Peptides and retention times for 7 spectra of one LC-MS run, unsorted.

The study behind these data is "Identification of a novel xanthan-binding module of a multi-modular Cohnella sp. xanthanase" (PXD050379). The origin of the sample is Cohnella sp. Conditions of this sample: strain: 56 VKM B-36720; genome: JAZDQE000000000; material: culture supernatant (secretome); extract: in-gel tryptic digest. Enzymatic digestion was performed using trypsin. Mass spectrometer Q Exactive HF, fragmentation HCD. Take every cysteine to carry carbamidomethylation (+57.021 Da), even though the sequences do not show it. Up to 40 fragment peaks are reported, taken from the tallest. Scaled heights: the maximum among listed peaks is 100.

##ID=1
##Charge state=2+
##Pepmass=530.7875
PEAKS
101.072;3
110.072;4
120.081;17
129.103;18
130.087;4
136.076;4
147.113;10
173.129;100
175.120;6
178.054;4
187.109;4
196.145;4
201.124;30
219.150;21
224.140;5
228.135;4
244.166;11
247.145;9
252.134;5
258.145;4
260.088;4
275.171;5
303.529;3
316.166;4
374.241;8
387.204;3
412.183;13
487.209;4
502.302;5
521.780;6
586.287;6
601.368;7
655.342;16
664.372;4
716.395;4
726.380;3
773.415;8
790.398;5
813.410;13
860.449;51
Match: SLSGDVQVQK [firm, 99%]
Assignments:
- 147.11: y1+
- 275.17: y2+
- 374.24: y3+
- 502.30: y4+
- 601.37: y5+
- 716.40: y6+
- 773.42: y7+
- 860.45: y8+
- 201.12: b2+
- 129.10: y1-H2O+
- 130.09: y1-NH3+
- 258.15: y2-NH3+
- 173.13: a2+
- 521.78: parent-H2O++
- 228.14: VQ internal
- 260.09: SGD internal
- 101.07: imm(Q)
tR = 31.9 min

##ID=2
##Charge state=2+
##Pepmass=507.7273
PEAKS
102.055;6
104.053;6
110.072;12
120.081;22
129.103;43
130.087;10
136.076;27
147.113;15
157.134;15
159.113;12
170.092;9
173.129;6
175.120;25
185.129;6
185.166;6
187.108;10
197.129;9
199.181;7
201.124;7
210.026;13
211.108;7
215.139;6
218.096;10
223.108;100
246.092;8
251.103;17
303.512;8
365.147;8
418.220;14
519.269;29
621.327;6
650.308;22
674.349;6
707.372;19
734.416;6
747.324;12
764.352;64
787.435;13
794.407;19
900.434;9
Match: SYNMTGWR [firm, 99%]
Assignments:
- 175.12: y1+
- 418.22: y3+
- 519.27: y4+
- 650.31: y5+
- 764.35: y6+
- 251.10: b2+
- 365.15: b3+
- 747.32: y6-NH3+
- 223.11: a2+
- 218.10: NM-CO internal
- 246.09: NM internal
- 104.05: imm(M)
- 136.08: imm(Y)
tR = 41.7 min

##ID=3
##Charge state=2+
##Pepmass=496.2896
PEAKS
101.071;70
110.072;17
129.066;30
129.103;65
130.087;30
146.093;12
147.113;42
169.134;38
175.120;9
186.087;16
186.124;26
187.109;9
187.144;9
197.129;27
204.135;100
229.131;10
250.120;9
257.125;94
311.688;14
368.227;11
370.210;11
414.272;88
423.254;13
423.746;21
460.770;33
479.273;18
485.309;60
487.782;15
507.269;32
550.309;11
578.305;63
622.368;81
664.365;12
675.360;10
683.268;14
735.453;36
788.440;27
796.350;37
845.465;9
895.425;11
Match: AGQIHAPIGK [firm, 99%]
Assignments:
- 147.11: y1+
- 204.14: y2+
- 414.27: y4+
- 485.31: y5+
- 622.37: y6+
- 311.69: y6++
- 735.45: y7+
- 368.23: y7++
- 460.77: y9++
- 129.07: b2+
- 257.13: b3+
- 370.21: b4+
- 507.27: b5+
- 578.31: b6+
- 675.36: b7+
- 788.44: b8+
- 845.47: b9+
- 129.10: y1-H2O+
- 130.09: y1-NH3+
- 186.12: y2-H2O+
- 187.11: y2-NH3+
- 423.75: y8-NH3++
- 101.07: a2+
- 229.13: a3+
- 479.27: a5+
- 550.31: a6+
- 186.09: GQ internal
- 110.07: imm(H)
tR = 29.4 min

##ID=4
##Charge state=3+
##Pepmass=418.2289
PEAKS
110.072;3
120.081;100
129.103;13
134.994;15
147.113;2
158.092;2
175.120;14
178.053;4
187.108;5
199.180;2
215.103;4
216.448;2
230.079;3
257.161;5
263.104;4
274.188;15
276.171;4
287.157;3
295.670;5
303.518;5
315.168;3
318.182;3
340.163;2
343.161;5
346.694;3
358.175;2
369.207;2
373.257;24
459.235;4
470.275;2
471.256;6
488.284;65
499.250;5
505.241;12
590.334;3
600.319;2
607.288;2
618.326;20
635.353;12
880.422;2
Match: FKGGDLFDVVR [firm, 98%]
Assignments:
- 175.12: y1+
- 274.19: y2+
- 373.26: y3+
- 488.28: y4+
- 635.35: y5+
- 318.18: y5++
- 369.21: y10+++
- 276.17: b2+
- 505.24: b5+
- 618.33: b6+
- 880.42: b8+
- 158.09: y1-NH3+
- 257.16: y2-NH3+
- 470.28: y4-H2O+
- 471.26: y4-NH3+
- 600.32: b6-H2O+
- 590.33: a6+
- 187.11: DV-CO internal
- 215.10: DV internal
- 230.08: GGD internal
- 263.10: FD internal
- 343.16: GGDL internal
- 358.18: KGGD internal
- 120.08: imm(F)
tR = 51.0 min

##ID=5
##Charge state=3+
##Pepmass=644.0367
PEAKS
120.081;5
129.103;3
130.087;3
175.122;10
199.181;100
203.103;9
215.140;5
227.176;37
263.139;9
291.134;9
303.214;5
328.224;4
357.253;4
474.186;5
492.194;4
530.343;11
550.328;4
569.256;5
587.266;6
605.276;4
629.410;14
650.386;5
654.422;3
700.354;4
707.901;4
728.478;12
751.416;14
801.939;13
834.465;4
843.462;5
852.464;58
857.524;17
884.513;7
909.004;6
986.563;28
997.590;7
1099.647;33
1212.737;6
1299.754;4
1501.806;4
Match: IITTSDSILEEVVNLKR [firm, 99%]
Assignments:
- 175.12: y1+
- 303.21: y2+
- 530.34: y4+
- 629.41: y5+
- 728.48: y6+
- 857.52: y7+
- 986.56: y8+
- 1099.65: y9+
- 550.33: y9++
- 1212.74: y10+
- 1299.75: y11+
- 650.39: y11++
- 707.90: y12++
- 751.42: y13++
- 801.94: y14++
- 852.46: y15++
- 909.00: y16++
- 227.18: b2+
- 328.22: b3+
- 843.46: y15-H2O++
- 700.35: b7-H2O+
- 199.18: a2+
- 203.10: TT internal
- 215.14: IT internal
tR = 58.1 min

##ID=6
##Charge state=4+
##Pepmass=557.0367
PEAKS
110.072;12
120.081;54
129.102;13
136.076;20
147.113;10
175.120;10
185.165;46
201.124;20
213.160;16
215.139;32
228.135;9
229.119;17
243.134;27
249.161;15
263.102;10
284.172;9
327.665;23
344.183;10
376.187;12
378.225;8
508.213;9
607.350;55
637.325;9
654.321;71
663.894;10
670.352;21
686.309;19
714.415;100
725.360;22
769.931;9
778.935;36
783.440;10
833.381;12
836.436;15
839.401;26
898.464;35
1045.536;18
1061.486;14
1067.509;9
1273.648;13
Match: LVARDDIDFIDINAPSDAHK [firm, 99%]
Assignments:
- 147.11: y1+
- 284.17: y2+
- 654.32: y6+
- 327.67: y6++
- 725.36: y7+
- 839.40: y8+
- 1067.51: y10+
- 213.16: b2+
- 670.35: b6+
- 783.44: b7+
- 898.46: b8+
- 1045.54: b9+
- 1273.65: b11+
- 637.33: b11++
- 129.10: y1-H2O+
- 185.17: a2+
- 201.12: DI-CO internal
- 228.14: IN internal
- 229.12: DI internal
- 263.10: DF internal
- 376.19: IDF internal
- 508.21: PSDAH internal
- 110.07: imm(H)
- 120.08: imm(F)
tR = 49.5 min

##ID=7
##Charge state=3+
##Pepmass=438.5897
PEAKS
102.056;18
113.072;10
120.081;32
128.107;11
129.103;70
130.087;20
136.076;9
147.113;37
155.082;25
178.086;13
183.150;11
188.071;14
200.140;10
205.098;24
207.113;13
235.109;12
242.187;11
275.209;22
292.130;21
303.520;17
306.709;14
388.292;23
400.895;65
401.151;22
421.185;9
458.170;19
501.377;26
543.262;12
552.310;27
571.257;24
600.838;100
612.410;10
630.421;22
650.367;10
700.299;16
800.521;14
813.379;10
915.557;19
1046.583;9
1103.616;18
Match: IPGMDGLEILKK [firm, 99%]
Assignments:
- 147.11: y1+
- 275.21: y2+
- 388.29: y3+
- 501.38: y4+
- 630.42: y5+
- 800.52: y7+
- 915.56: y8+
- 1046.58: y9+
- 1103.62: y10+
- 552.31: y10++
- 600.84: y11++
- 400.90: y11+++
- 571.26: b6+
- 813.38: b8+
- 129.10: y1-H2O+
- 130.09: y1-NH3+
- 612.41: y5-H2O+
- 306.71: y5-H2O++
- 183.15: a2+
- 543.26: a6+
- 155.08: PG internal
- 242.19: LK internal
- 401.15: PGMD internal
- 458.17: PGMDG internal
- 102.06: imm(E)
tR = 51.7 min